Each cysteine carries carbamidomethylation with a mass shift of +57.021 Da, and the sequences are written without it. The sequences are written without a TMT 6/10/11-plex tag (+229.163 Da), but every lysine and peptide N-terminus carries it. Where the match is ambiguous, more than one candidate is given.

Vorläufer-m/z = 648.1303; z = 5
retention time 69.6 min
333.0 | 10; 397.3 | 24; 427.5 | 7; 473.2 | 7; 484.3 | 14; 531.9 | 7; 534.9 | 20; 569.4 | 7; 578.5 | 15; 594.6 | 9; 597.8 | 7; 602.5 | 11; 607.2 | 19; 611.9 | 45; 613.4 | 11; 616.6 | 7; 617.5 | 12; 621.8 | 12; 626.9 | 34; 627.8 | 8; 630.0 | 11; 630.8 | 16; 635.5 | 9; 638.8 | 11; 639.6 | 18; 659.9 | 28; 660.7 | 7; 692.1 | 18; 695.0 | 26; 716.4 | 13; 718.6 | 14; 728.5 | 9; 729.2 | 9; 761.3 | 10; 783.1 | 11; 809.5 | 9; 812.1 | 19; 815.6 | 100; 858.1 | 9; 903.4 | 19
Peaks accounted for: 473.2 (y2 +PK); 534.9 (y5++ +HTK); 716.4 (y8++ +IYS); 815.6 (y16+++); 333.0 (b3++ +HHC); 397.3 (b4++ +E); 903.4 (b12++)
Peptide call: HHCEPYTSFCQEIYSHTKPK
Confidence: firm, 99%
Elemental formula: C136[13C]12H221N34[15N]3O40S2; Calculated monoisotopic mass: 3235.6152 Da; Mass error: -0.0 ppm; Share of listed intensity explained: 30%; Cleavages seen: 5 of 19; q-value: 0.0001; Taxon: Mus musculus; Order not fixed by the main ion series: H1-C3, P5-E12, I13-S15, H16-K18, P19-K20

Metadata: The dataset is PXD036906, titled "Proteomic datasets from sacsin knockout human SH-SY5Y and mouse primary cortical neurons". This sample is of Mus musculus origin. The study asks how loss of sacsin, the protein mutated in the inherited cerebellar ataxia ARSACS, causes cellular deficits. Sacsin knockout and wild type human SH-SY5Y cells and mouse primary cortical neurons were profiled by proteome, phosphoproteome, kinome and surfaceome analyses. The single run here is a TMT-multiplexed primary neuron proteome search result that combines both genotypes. The peptides result from digestion with trypsin. The spectra were recorded with CID fragmentation. The fragment scans are low resolution (about ±0.5 m/z).